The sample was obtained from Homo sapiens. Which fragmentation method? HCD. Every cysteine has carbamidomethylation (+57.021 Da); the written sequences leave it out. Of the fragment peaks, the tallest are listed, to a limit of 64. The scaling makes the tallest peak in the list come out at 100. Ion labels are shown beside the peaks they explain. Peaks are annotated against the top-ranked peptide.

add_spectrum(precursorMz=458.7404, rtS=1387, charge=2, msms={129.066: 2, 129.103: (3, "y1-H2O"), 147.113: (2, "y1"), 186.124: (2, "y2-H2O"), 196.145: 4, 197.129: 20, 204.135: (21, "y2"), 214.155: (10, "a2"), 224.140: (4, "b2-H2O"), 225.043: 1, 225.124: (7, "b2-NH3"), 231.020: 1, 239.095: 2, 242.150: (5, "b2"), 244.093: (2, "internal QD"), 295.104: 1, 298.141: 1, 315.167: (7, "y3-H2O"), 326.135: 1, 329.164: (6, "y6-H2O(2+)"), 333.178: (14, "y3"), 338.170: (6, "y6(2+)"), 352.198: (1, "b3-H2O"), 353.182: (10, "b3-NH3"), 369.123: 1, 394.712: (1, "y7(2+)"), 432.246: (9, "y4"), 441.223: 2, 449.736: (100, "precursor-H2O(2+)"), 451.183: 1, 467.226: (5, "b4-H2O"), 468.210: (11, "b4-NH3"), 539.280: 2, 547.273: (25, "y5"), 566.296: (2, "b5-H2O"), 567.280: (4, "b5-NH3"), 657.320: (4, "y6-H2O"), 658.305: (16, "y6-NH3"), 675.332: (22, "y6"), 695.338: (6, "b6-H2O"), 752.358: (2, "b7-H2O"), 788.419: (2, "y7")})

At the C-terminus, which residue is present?
Residue: lysine (K).

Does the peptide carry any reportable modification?
No, there is none to report.

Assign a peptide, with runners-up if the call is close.
QIQDVEGK
Estimated probability: 0.99

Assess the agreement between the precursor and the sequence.
Taking 458.7404 as the calculated m/z, the error equals +0.1 ppm.

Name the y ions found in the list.
y1, y2, y3, y4, y5, y6 and y7.

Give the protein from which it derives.
Leucine-rich repeat flightless-interacting protein 1 (LRRFIP1, Q32MZ4), residues 145 to 152.

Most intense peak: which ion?
mz=449.736; ion=precursor-H2O(2+); description=the whole peptide after loss of water